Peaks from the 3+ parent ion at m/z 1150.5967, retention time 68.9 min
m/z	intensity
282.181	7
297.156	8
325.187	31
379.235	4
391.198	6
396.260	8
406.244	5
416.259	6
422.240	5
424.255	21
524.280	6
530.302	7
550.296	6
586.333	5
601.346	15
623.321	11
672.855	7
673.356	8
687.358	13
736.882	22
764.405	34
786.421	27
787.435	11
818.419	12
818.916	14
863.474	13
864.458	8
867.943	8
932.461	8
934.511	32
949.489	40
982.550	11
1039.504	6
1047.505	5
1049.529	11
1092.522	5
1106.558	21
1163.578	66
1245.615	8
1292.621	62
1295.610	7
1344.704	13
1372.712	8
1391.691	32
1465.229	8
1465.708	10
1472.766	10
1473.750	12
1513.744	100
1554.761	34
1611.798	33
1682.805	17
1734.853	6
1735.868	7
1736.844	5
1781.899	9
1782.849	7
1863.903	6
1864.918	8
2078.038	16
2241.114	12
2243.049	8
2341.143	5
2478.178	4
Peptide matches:
1. VQPVPPQVQHVYPAQVQYVEGGDAVYANGAIR [0.99]
Modified residues: none
Chemical formula: C156H237N43O46
Monoisotopic mass: 3448.7528 Da
Mass error: +4.5 ppm
Cleavages seen: 20 of 31
Source protein: DNA-binding protein RFX2 (Rfx2, P48379)
Residues: 52-83
Measured neutral mass: 3448.768 Da
Labelled peaks: 297.16 -> internal-PAQ, 325.19 -> b3, 391.20 -> internal-VQY, 396.26 -> a4, 406.24 -> b4-H2O, 416.26 -> y4, 422.24 -> internal-QPVP, 424.26 -> b4, 524.28 -> internal-PAQVQ, 530.30 -> y5, 550.30 -> internal-PPQVQ, 601.35 -> y6, 687.36 -> internal-PPQVQH, 764.41 -> y7, 863.47 -> y8, 934.51 -> y9, 1039.50 -> y20²⁺, 1049.53 -> y10, 1106.56 -> y11, 1163.58 -> y12, 1292.62 -> y13, 1372.71 -> b12, 1391.69 -> y14, 1465.23 -> y27²⁺, 1513.74 -> y28²⁺, 1554.76 -> y15, 1611.80 -> y30²⁺, 1682.81 -> y16, 1781.90 -> y17, 2078.04 -> y20, 2241.11 -> y21

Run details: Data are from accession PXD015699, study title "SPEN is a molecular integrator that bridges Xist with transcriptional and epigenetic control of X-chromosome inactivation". The sample is from Mus musculus. The sample: material: nuclear extract; extract: GFP-trap immunoprecipitate. Peptides were generated by digestion with trypsin. Recorded with HCD fragmentation (instrument: Q Exactive HF-X).